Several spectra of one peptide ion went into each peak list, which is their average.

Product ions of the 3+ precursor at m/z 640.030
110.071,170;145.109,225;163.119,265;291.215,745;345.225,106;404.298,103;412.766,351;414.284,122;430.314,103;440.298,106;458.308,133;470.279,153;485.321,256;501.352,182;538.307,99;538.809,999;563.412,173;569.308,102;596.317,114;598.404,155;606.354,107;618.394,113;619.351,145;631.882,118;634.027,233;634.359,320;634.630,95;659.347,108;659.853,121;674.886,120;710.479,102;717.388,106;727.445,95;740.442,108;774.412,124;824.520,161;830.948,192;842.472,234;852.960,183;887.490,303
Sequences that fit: {"(itraq4)-LLNIEDHDNFK(itraq4)K(itraq4)": "99%"}
Modifications: an iTRAQ 4-plex tag on the N-terminus, an iTRAQ 4-plex tag on K11 and an iTRAQ 4-plex tag on K12 | Formula: C78[13C]9H140N21[15N]3O24 | Backbone bonds with an ion: 11 of 11 | Order taken from the database: none
Fragment annotation: 110.07 (immonium H), 145.11 (tag ion), 291.22 (y1), 412.77 (y4++), 470.28 (y5++), 485.32 (b3), 538.81 (y6++), 563.41 (y2), 596.32 (y7++), 598.40 (b4), 634.03 (parent-H2O+++), 634.36 (parent-NH3+++), 710.48 (y3), 717.39 (y9++), 727.45 (b5), 774.41 (y10++), 824.52 (y4), 830.95 (y11++), 842.47 (b6)

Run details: This one is from Plasmodium falciparum. Fragmentation: HCD.